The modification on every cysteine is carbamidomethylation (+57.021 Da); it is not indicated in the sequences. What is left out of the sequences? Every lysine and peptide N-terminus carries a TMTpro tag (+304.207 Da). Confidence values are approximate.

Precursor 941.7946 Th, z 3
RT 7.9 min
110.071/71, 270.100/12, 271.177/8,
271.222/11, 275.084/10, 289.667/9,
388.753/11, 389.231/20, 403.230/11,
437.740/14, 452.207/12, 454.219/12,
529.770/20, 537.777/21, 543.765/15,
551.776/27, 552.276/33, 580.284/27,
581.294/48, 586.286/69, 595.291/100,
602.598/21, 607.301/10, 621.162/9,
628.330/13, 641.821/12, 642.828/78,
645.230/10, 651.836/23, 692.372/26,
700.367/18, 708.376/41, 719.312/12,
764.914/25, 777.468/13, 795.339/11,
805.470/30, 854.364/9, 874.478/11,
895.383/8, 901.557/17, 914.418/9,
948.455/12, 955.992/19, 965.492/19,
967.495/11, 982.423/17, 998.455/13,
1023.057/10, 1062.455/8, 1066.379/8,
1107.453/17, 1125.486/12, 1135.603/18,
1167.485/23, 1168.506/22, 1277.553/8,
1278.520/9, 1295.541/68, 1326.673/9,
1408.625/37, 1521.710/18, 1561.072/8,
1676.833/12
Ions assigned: H immonium 110.071 | y2-NH3 271.177 | b6²⁺ 551.776 | b6²⁺+i 552.276 | b7-H2O²⁺ 586.286 | b7²⁺ 595.291 | b8-H2O²⁺ 642.828 | b8²⁺ 651.836 | b3 692.372 | b9²⁺ 708.376 | b10²⁺ 764.914 | b4 805.470 | y7 895.383 | b5-NH3 948.455 | b14-H2O²⁺ 955.992 | b5 965.492 | y8 982.423 | y10 1167.485 | y11-H2O 1277.553 | y11-NH3 1278.520 | y11 1295.541 | y12 1408.625 | y13 1521.710
Candidate peptides:
1. ICNICHSLLIQGQSCETCGIR: 0.99
Mods: only the fixed ones
Formula: C109[13C]7H196N34[15N]2O37S4
Calculated monoisotopic mass: 2822.3621 Da
Precursor error: -0.0 ppm
Share of listed intensity explained: 57%
Backbone bonds with an ion: 11 of 20
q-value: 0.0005
Protein: Non-structural maintenance of chromosomes element 1 homolog (NSMCE1, Q8WV22)
Location: 190-210
Species: Homo sapiens
Order not fixed by the main ion series: I1-N3, G12-Q13, C15-R21

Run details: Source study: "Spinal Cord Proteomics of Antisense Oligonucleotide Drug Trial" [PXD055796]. In terms of species, the sample is from Homo sapiens. Recorded for this sample: run type: fraction series; material: spinal cord tissue; extract: high-pH reversed-phase peptide fraction; fraction: 06. Peptides were generated by digestion with trypsin. Peptides were fragmented with HCD and the spectra were recorded on Orbitrap Astral.